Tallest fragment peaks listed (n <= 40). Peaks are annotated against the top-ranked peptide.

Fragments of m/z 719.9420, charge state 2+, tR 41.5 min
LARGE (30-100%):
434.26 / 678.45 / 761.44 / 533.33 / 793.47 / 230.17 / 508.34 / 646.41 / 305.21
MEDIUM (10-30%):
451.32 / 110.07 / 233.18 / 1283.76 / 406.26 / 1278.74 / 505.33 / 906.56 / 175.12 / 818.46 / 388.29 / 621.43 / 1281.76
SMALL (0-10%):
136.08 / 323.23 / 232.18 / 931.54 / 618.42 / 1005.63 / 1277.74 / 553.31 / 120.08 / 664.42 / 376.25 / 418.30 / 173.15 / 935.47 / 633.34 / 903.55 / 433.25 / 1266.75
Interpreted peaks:
mz,ion
451.32,y1 +K(tmtpro)
508.34,y2 +G
621.43,y3 +L
678.45,y4 +G
793.47,y5 +N(deam)
906.56,y6 +L
1005.63,y7 +V
434.26,b1 +(tmtpro)-E
533.33,b2 +V
646.41,b3 +L
761.44,b4 +N(deam)
818.46,b5 +G
931.54,b6 +L
406.26,a1
505.33,a2
618.42,a3
903.55,a6
305.21,cleaved tag
ID: (tmtpro)-EVLN(deam)GLGK(tmtpro) [very high]
PTMs: a TMTpro tag on the N-terminus, deamidation on N4 and a TMTpro tag on K8 | Formula: C52[13C]14H113N11[15N]4O19 | Calculated monoisotopic mass: 1437.8688 Da | Mass error: +0.4 ppm | Cleavages seen: 7 of 7 | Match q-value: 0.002 | From protein: Amine oxidase [flavin-containing] A (MAOA, P21397) | Protein positions: 458-465 | Taxon: Homo sapiens | Measured neutral mass: 1437.869 Da

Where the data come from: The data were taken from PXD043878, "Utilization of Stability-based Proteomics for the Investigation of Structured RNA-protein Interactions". Taxonomy: Homo sapiens. Sample details: strain: LNCaP; material: nuclear lysate. Protease: trypsin. MS2 spectra: HCD, acquired on Orbitrap Exploris 480.